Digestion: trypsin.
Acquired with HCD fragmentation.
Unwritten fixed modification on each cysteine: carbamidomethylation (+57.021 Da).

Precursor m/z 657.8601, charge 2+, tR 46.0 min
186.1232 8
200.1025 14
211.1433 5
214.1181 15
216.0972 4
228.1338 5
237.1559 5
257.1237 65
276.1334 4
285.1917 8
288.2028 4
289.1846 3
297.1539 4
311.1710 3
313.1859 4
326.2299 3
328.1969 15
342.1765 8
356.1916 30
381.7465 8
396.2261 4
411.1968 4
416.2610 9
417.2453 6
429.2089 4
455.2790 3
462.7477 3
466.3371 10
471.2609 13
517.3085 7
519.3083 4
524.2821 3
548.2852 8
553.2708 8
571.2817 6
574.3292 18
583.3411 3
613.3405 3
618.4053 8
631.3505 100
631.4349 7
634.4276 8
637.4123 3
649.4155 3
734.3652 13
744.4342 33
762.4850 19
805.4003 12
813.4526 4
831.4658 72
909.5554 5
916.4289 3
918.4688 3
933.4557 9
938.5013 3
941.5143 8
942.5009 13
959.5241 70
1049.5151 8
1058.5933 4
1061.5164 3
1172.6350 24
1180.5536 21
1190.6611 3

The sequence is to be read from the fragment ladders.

The precursor has m/z 657.8601 and charge 2+, which gives a neutral mass of 1313.706 Da.

y series, C-terminal end first, starting from the mass of water plus a proton (19.018):
y2 288.2028: +269.1850 = maybe L/I + R; order not shown
y(n) 416.2610: +128.0582 = maybe Q, or A + G; order not shown
y(n) 517.3085: +101.0475 = T
y(n) 574.3292: +57.0207 = G
y(n) 631.3505: +57.0213 = G
y(n) 744.4342: +113.0837 = L/I
y(n) 831.4658: +87.0316 = S
y(n) 959.5241: +128.0583 = Q
y(n) 1058.5933: +99.0692 = V
y(n) 1172.6350: +114.0417 = a mass that would fit N, or G + G
Gap from the last y ion to MH+: 142.08 = a mass that would fit A + A

b series read N-terminus first; origin at a proton (1.007):
b2 200.1025: +199.0952 = maybe A + Q; order not shown
b3 257.1237: +57.0212 = G
b4 356.1916: +99.0679 = V
b6 571.2817: +215.0901 = maybe N + T, or Q + S; order not shown

The complement of y 1172.6350 lies 57.02 from b 200.1025: G

Partial sequence: {142.08}GGVQSLGGT{128.0582}{269.1850}. L = Leu or Ile.

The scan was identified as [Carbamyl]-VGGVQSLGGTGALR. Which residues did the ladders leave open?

- [Carbamyl]-V: calculated 142.074, observed 142.08
- GA: calculated 128.059, observed 128.0582
- LR: calculated 269.185, observed 269.1850
Calculated mass 1313.705 Da; observed 1313.706 Da.

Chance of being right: 0.99
Ion assignments:
- y2+, 288.2028
- y4+, 416.2610
- y5+, 517.3085
- y6+, 574.3292
- y7+, 631.3505
- y8+, 744.4342
- y9+, 831.4658
- y10+, 959.5241
- y11+, 1058.5933
- y13+, 1172.6350
- b2+, 200.1025
- b3+, 257.1237
- b4+, 356.1916
- b6+, 571.2817
- y7-H2O+, 613.3405
- y9-H2O+, 813.4526
- y10-H2O+, 941.5143
- y10-NH3+, 942.5009
- y10-H2O++, 471.2609
- b6-H2O+, 553.2708
- a4+, 328.1969
- int(GGV), 214.1181
- int(QS), 216.0972
- int(VQ), 228.1338
- int(GGVQ), 342.1765